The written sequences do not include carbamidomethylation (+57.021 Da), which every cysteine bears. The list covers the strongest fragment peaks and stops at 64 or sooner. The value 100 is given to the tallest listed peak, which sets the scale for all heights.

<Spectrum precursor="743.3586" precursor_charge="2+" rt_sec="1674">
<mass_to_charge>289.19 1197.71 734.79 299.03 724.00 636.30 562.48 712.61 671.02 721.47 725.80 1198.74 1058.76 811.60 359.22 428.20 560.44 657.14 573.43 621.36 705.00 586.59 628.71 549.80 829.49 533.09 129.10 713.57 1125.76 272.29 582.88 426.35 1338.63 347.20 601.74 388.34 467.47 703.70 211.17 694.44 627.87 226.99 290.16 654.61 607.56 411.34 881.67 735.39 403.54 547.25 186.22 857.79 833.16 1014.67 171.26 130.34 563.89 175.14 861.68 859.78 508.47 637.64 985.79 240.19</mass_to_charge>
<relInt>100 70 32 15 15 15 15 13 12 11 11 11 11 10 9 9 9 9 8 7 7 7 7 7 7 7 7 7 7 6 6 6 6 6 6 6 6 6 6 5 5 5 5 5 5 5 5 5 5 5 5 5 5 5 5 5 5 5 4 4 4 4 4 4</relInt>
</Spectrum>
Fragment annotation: 175.14 [y1]; 211.17 [b2-NH3]; 272.29 [y2-NH3]; 289.19 [y2]; 299.03 [b3]; 411.34 [b4-NH3]; 428.20 [b4]; 562.48 [y5]; 573.43 [b5-H2O]; 734.79 [precursor-H2O^2]; 811.60 [b7]; 1058.76 [y9]; 1197.71 [b11]; 1198.74 [b11 M+1]
Proposed peptide: ARAEYGYIGTDNR (confidence 0.99)
Formula: C63H96N20O22; Precursor mass error: +1.2 ppm; Share of listed intensity explained: 48%; Bonds covered: 6 of 12; Stretches of unproven order: A1-A3, Y5-Y7, G9-D11

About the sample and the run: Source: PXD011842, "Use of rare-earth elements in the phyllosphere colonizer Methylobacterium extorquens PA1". The sample analysed here came from Methylorubrum extorquens PA1. Conditions of this sample: strain: PA1; material: bacterial cells. For digestion, trypsin was used. Fragment spectra were generated by HCD and measured on Orbitrap Fusion. MS2 resolution: low (0.5 m/z tolerance).